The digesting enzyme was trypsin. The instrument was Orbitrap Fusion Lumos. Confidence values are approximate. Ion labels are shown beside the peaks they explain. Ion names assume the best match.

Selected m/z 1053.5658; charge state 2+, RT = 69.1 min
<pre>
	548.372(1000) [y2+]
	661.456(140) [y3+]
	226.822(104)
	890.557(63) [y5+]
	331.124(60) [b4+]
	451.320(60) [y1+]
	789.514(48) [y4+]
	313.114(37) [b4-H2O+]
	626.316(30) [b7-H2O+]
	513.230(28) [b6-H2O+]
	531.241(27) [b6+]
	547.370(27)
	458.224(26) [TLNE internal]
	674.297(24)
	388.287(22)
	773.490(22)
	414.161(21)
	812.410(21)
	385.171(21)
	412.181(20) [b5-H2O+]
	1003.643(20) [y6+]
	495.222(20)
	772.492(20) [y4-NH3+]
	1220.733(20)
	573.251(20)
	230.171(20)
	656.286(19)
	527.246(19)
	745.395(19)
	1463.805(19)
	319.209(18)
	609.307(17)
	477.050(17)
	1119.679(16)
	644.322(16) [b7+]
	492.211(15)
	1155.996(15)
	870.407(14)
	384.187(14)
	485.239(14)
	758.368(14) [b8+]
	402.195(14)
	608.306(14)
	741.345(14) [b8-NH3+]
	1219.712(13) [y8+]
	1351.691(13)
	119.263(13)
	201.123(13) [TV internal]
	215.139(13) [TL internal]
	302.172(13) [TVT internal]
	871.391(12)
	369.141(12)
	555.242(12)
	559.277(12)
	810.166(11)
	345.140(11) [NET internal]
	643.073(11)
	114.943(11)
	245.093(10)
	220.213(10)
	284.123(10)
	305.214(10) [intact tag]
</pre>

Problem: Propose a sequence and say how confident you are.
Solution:
#1 GGDTVTLNETDLTQIPK(+304.21) 0.99